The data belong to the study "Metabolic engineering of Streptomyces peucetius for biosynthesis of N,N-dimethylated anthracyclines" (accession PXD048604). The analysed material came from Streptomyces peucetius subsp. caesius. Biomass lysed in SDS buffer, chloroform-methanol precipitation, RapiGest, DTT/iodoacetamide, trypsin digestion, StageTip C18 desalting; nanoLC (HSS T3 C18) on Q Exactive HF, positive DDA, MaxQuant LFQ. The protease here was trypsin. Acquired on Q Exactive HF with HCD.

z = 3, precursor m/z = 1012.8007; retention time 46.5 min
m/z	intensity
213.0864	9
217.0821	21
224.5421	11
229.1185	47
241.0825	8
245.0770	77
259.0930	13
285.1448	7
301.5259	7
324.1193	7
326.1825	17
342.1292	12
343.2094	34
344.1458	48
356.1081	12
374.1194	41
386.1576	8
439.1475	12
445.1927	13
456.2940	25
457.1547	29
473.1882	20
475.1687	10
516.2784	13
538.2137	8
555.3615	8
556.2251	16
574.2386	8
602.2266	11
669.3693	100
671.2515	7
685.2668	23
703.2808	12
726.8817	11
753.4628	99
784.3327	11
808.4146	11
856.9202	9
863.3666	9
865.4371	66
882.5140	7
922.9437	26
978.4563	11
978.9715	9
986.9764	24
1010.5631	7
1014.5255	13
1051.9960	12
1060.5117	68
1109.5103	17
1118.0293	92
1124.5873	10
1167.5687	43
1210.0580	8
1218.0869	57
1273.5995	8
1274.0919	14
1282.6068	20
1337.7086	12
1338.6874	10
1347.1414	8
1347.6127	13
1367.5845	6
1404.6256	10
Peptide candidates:
  DIDEETVDFQDNYDGRNQEPTVLPAR	99%
Modified residues: none
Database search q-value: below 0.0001
Protein: DNA gyrase subunit A (gyrA, A0ABY6I8N7)
Protein positions: 152-177
Organism: Streptomyces peucetius
Matched peaks:
217.0821 DE-CO internal
229.1185 b2
241.0825 EE-H2O internal
245.0770 DE internal
259.0930 EE internal
326.1825 y3-NH3
343.2094 y3
344.1458 b3
356.1081 DEE-H2O internal
374.1194 DEE internal
445.1927 a4
456.2940 y4
473.1882 b4
475.1687 DEET internal
555.3615 y5
574.2386 a5
602.2266 b5
669.3693 y12 2+
685.2668 b6-H2O
703.2808 b6
726.8817 y13 2+
753.4628 y7
784.3327 b7-H2O
808.4146 y14 2+
856.9202 y15-NH3 2+
865.4371 y15 2+
882.5140 y8
922.9437 y16 2+
978.4563 y17-NH3 2+
986.9764 y17 2+
1010.5631 y9
1051.9960 y18-NH3 2+
1060.5117 y18 2+
1109.5103 y19-NH3 2+
1118.0293 y19 2+
1167.5687 y20 2+
1218.0869 y21 2+
1273.5995 y22-H2O 2+
1274.0919 y22-NH3 2+
1282.6068 y22 2+